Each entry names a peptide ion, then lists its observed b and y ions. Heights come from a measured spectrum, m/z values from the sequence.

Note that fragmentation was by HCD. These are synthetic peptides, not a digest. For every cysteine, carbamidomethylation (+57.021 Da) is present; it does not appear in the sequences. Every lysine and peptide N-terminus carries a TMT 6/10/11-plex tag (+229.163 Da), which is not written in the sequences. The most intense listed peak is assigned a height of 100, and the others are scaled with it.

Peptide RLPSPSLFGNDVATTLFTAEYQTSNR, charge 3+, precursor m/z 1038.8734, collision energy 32
175.119	6	y1+
376.194	6	y3+
477.242	6	y4+
564.342	7	b8++
605.300	9	y5+
683.440	4	b4+
707.388	100	b11++
756.922	30	b12++
768.363	15	y6+
792.441	38	b13++
842.965	18	b14++
893.488	24	b15++
897.406	13	y7+
950.031	21	b16++
968.443	28	y8+
1023.565	10	b17++
1069.491	29	y9+
1074.089	6	b18++
1216.559	28	y10+
1329.643	11	y11+
1430.691	8	y12+
1531.739	6	y13+
1602.776	7	y14+

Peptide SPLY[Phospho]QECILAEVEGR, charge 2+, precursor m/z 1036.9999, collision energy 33
175.119	20	y1+
232.140	35	y2+
317.202	100	b1+
361.183	14	y3+
460.251	23	y4+
527.339	15	b3+
589.294	12	y5+
660.331	24	y6+
770.369	13	b4+
773.415	21	y7+
878.902	19	y14++
886.499	7	y8+
1046.530	16	y9+
1175.573	8	y10+
1187.500	9	b7+
1300.585	8	b8+
1303.631	13	y11+
1413.669	10	b9+
1546.661	10	y12+
1613.748	9	b11+
1756.798	37	y14+

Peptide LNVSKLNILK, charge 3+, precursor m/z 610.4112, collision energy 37
343.254	44	b1+
376.276	100	y1+
457.297	24	b2+
489.360	47	y2+
500.831	39	b5++
556.366	14	b3+
557.373	38	b6++
593.918	12	y6++
602.444	20	y3+
614.395	79	b7++
637.434	27	y7++
643.398	14	b4+
670.937	43	b8++
686.968	12	y8++
716.487	35	y4+
727.479	27	b9++
743.990	53	y9++
829.571	30	y5+

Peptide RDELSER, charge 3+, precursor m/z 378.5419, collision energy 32
175.119	100	y1+
193.639	15	b1++
196.100	4	y3++
251.153	76	b2++
304.162	15	y2+
315.674	46	b3++
372.216	11	b4++
391.194	99	y3+
415.732	48	b5++
480.253	51	b6++
504.278	40	y4+
633.320	25	y5+
748.347	9	y6+

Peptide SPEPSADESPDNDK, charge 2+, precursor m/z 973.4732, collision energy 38
317.202	84	b1+
376.276	100	y1+
414.255	2	b2+
491.303	11	y2+
543.298	60	b3+
605.346	45	y3+
640.350	2	b4+
702.328	11	y11++
720.373	4	y4+
727.382	6	b5+
798.419	5	b6+
815.376	3	y13++
817.425	41	y5+
904.457	19	y6+
913.446	22	b7+
1033.500	14	y7+
1042.489	8	b8+
1129.521	7	b9+
1148.527	7	y8+
1219.564	4	y9+
1306.596	3	y10+
1341.601	6	b11+
1403.649	17	y11+
1455.644	1	b12+
1570.671	4	b13+
1629.744	5	y13+

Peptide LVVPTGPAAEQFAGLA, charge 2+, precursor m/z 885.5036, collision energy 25
203.139	3	y2+
331.198	6	y4+
343.254	7	b1+
442.323	17	b2+
541.391	100	b3+
606.325	3	y6+
739.492	13	b5+
796.513	15	b6+
964.603	21	b8+
1035.640	21	b9+
1164.683	20	b10+
1229.616	10	y13+
1292.741	12	b11+

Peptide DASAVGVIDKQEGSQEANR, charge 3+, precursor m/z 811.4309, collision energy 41
175.119	55	y1+
289.162	8	y2+
345.197	86	b1+
360.199	49	y3+
416.234	42	b2+
489.242	11	y4+
503.266	63	b3+
574.303	100	b4+
617.300	7	y5+
673.372	57	b5+
688.360	70	y10++
704.332	9	y6+
707.919	11	b10++
730.393	85	b6+
745.873	8	y11++
761.354	45	y7+
771.948	11	b11++
802.416	9	y12++
829.462	39	b7+
836.470	11	b12++
851.950	2	y13++
864.980	3	b13++
880.460	13	y14++
890.396	16	y8+
908.496	5	b14++
929.995	3	y15++
942.546	12	b8+
965.513	5	y16++
972.526	5	b15++
1009.029	3	y17++
1018.455	14	y9+
1037.047	3	b16++
1044.548	7	y18++
1057.573	26	b9+
1129.587	6	b18++
1375.713	6	y10+
1490.740	3	y11+
1603.824	4	y12+